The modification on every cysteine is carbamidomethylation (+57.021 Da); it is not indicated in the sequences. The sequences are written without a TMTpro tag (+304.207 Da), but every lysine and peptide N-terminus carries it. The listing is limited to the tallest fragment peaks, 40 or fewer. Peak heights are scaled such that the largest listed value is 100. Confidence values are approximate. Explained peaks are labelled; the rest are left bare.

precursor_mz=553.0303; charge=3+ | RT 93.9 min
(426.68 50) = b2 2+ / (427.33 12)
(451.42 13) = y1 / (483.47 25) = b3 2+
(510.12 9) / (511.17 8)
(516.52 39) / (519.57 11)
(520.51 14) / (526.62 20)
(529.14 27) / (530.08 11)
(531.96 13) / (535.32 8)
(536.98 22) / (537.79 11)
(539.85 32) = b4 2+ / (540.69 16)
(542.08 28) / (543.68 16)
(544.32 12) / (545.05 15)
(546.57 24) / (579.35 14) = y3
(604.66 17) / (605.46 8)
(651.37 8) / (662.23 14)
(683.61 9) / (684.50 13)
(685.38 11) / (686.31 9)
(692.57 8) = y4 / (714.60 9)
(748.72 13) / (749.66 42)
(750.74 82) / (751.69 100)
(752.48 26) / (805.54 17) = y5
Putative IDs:
1. KDILGAK (prob. 0.95)
Mods: only the fixed ones
Calculated mass: 1656.0756 Da
Backbone bonds with an ion: 4 of 6
Protein match: Protein O-mannosyl-transferase TMTC3 (TMTC3, Q6ZXV5)
Taxon: Homo sapiens

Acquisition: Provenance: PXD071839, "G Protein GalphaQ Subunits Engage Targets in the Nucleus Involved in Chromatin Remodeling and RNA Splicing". Derived from Homo sapiens. Protease used: trypsin. Instrument: Orbitrap Fusion; fragmentation: CID. Fragment masses are of low resolution, good to about 0.5 m/z.